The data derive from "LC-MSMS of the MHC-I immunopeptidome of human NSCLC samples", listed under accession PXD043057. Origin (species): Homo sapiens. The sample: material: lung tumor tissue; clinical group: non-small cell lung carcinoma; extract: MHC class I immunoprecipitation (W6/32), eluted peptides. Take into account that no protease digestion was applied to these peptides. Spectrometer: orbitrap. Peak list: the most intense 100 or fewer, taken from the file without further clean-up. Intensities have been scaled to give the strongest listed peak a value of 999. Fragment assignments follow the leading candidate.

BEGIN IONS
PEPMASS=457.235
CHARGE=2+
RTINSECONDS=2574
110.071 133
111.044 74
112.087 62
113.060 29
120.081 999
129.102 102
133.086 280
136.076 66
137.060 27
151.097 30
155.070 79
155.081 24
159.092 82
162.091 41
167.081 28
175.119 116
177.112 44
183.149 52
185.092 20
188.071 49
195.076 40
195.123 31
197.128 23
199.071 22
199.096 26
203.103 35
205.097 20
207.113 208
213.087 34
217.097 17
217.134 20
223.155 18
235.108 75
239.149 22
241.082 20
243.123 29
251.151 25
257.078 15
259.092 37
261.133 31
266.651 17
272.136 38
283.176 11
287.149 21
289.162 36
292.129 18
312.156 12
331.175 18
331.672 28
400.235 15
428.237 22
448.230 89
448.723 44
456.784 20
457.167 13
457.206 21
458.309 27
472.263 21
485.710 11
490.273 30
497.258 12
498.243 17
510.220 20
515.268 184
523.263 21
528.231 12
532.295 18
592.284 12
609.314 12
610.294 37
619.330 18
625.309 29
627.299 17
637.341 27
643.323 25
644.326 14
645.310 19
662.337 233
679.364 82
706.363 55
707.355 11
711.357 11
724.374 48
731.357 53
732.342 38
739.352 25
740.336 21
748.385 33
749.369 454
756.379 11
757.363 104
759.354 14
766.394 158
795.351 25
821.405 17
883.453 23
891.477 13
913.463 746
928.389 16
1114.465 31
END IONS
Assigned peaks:
- 120.081: F immonium
- 913.463: parent
- 749.369: y6-NH3
- 662.337: y5-NH3
- 207.113: a2
- 515.268: y4-NH3
- 766.394: y6
- 175.119: y1
- 448.230: parent-H2O(2+)
- 679.364: y5
- 235.108: b2
- 112.087: R-NH3 immonium
- 448.723: parent-NH3(2+)
- 272.136: y2-NH3
- 289.162: y2
- 748.385: y6-H2O
- 625.309: b5
- 331.672: y5-NH3(2+)
- 739.352: b6
- 428.237: y3-NH3
- 532.295: y4
- 217.097: b2-H2O
- 266.651: y4(2+)
- 711.357: a6
Rank 1: FSFSRNR
Chance of being right: 80%
Also possible: other (20%)
Measured neutral mass: 912.455 Da